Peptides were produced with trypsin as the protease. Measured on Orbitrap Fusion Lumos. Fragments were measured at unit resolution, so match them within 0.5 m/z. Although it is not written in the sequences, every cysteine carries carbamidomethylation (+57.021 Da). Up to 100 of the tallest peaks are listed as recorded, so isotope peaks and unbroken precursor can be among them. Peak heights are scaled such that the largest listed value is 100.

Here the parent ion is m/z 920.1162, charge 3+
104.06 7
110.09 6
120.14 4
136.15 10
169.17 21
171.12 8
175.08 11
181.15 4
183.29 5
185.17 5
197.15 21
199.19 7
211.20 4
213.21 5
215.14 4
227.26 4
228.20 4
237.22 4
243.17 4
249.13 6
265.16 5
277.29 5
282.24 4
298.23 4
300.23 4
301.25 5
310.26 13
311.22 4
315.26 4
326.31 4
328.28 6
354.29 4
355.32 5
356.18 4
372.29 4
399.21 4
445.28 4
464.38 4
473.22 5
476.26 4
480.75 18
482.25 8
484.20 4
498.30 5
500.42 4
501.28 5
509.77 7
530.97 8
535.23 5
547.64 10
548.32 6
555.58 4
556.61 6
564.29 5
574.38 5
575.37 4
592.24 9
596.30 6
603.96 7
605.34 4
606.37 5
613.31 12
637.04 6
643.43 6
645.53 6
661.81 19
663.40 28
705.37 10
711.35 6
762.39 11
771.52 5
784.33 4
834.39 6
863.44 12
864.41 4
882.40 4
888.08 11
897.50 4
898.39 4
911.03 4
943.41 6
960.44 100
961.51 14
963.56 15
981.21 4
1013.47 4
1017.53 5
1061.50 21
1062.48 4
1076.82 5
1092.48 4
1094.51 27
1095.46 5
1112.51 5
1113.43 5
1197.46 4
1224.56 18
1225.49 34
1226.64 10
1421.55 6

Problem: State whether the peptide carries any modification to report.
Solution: No, none.

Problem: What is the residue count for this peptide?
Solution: Residues: 24.

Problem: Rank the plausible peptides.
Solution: {"LVQNHLEEMMPVIYTPTVGAACER": "99%"}

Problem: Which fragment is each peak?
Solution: 104.06 is M immonium | 110.09 is H immonium | 136.15 is Y immonium | 175.08 is y1 | 185.17 is a2 | 213.21 is b2 | 480.75 is y9++ | 482.25 is b8++ | 535.23 is y4 | 547.64 is b9++ | 592.24 is b5 | 606.37 is y5 | 661.81 is b11++ | 663.40 is y6 | 705.37 is b6 | 711.35 is b12++ | 762.39 is y7 | 834.39 is b7 | 863.44 is y8 | 864.41 is y8 M+1 | 898.39 is y16++ | 943.41 is y9-NH3 | 960.44 is y9 | 961.51 is y9 M+1 | 963.56 is b8 | 1061.50 is y10 | 1062.48 is y10 M+1 | 1094.51 is b9 | 1095.46 is b9 M+1 | 1112.51 is b20++ | 1224.56 is y11 | 1225.49 is b10 | 1226.64 is b10 M+1

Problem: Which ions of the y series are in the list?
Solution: y1, y4, y5, y6, y7, y8, y9, y10, y11 and y16.

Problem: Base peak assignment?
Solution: The signal at m/z 960.44 is annotated y9: the last 9 residues (PTVGAACER), charge 1+.

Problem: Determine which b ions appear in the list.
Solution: b2, b5, b6, b7, b8, b9, b10, b11, b12 and b20.